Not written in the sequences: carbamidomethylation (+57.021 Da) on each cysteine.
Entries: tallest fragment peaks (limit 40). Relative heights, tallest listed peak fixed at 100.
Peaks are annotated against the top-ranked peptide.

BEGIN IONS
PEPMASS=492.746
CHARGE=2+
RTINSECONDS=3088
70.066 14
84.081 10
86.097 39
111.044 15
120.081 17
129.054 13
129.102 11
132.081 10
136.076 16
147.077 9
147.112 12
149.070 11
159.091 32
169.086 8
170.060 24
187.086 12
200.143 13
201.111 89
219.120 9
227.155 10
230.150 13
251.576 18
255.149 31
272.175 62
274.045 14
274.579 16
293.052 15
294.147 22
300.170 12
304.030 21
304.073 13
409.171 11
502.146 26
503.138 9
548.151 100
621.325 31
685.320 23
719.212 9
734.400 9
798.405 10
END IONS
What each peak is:
147.11: y1
294.15: y2
409.17: y3
685.32: y5
798.41: y6
300.17: b2
129.10: y1-18
230.15: y2-64
621.33: y5-64
734.40: y6-64
272.18: a2
84.08: K-17 immonium
86.10: L/I immonium
136.08: Y immonium
159.09: W immonium
Interpretation: WILYDM(ox)K
Probability: 0.99
Could also be: none in contention
Modified residues: oxidation on M6
Chemical formula: C47H69N9O12S
Theoretical neutral mass: 983.4786 Da
Matched intensity: 37%
Cleavages seen: 5 of 6
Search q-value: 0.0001
Protein: threonine--tRNA ligase (TGME49_300260, S8EWL8)
Location: 197-203
Observed mass: 983.477 Da
Order taken from the database: L3-Y4

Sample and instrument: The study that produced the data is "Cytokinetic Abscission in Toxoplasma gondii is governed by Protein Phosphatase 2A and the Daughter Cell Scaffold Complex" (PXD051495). The sample comes from Toxoplasma gondii. The study characterizes a predicted protein phosphatase 2A complex (PP2A-2) and Daughter Cell Scaffold proteins needed for cytokinetic abscission in Toxoplasma gondii tachyzoites. Co-immunoprecipitation of epitope-tagged PP2A-A2 (myc) and PP2A-C2 (Ty) from conditional knockdown strains, with the parental DiCre strain as control, was analysed by mass spectrometry to find interacting partners, in one biological replicate; the soluble input fraction was also analysed. Cleavage enzyme: trypsin. Instrument | Q Exactive HF.